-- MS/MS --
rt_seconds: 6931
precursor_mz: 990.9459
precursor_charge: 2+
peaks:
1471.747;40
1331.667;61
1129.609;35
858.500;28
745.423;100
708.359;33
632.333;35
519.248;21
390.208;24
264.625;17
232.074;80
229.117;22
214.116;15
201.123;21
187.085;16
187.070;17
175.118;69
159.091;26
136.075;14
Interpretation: AC(cam)VDGM(ox)SDGDVILLENTR
Estimated probability: 90%
Mods: carbamidomethylation on C2 and oxidation on M6
Elemental formula: C79H133N23O32S2
Theoretical neutral mass: 1979.8928 Da
Mass error: -7.9 ppm
Bond coverage: 9 of 17
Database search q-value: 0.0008
Protein: Phosphoglycerate kinase (PANT1444_LOCUS16923, A0A7S0F4H3)
Measured neutral mass: 1979.877 Da
Order taken from the database: A1-C2, V3-M6, S7-D8, G9-V11, N16-T17
Annotation:
| m/z | ion |
|---|---|
| 745.42 | y6 |
| 232.07 | b2 |
| 175.12 | y1 |
| 1331.67 | y12 |
| 632.33 | y5 |
| 1129.61 | y10 |
| 858.50 | y7 |
| 390.21 | y3 |
| 519.25 | y4 |

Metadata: Organism of origin: Phaeocystis antarctica. Tryptic digests of culture proteins; trap and C18 reverse-phase nano-LC (140 min gradient) on a Q Exactive Orbitrap, data-dependent top-10 MS2, label-free. Proteins were subjected to digestion with trypsin. Instrument for these spectra: Q Exactive.